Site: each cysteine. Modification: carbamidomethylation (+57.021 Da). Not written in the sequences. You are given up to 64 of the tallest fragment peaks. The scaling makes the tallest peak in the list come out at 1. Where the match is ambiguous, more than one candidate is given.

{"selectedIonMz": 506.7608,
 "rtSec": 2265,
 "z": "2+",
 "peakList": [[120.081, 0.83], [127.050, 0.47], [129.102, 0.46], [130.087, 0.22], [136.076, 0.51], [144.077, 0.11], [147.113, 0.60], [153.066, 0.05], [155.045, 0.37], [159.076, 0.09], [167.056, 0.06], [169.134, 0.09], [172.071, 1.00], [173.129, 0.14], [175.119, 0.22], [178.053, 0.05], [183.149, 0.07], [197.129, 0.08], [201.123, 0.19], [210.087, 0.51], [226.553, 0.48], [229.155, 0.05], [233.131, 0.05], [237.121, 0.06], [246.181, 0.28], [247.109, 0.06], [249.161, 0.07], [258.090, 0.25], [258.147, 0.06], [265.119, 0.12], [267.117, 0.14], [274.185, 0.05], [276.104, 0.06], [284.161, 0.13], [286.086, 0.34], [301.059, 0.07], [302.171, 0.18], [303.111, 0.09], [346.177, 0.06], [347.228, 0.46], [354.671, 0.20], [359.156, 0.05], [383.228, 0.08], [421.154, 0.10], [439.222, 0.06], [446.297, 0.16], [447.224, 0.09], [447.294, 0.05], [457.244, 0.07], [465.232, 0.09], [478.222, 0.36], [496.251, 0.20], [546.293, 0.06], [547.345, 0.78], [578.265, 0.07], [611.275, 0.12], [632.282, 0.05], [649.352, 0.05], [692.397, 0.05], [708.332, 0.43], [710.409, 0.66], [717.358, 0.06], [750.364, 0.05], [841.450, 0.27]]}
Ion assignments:
| m/z | ion |
|---|---|
| 147.113 | y1 |
| 246.181 | y2 |
| 347.228 | y3 |
| 446.297 | y4 |
| 547.345 | y5 |
| 710.409 | y6 |
| 841.450 | y7 |
| 172.071 | b2 |
| 303.111 | b3 |
| 129.102 | y1-18 |
| 130.087 | y1-17 |
| 229.155 | y2-17 |
| 692.397 | y6-18 |
| 155.045 | b2-17 |
| 286.086 | b3-17 |
| 144.077 | a2 |
| 173.129 | internal-TV-28 |
| 201.123 | internal-TV |
| 237.121 | internal-YT-28 |
| 247.109 | internal-YT-18 |
| 265.119 | internal-YT |
| 284.161 | internal-TVT-18 |
| 302.171 | internal-TVT |
| 465.232 | internal-YTVT |
| 136.076 | immonium Y |
Candidate peptides:
- GNMYTVTVK, firm
Mods: none; Monoisotopic mass: 1011.5059 Da; Precursor mass error: +1.1 ppm; Share of listed intensity explained: 55%; Bonds covered: 7 of 8; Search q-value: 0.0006; Protein match: ABC transporter substrate-binding protein (CBS1_04840, A0ABX5QRL8); Residues: 81-89; Protein's organism: Fervidobacterium changbaicum; Stretches of unproven order: G1-N2

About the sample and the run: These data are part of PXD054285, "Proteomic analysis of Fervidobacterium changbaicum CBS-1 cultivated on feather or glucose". Sample species: Fervidobacterium changbaicum. Sample conditions: strain: CBS-1; genome: CP026721. Cleaved with trypsin. The mass spectrometer used for acquisition was Orbitrap Exploris 480.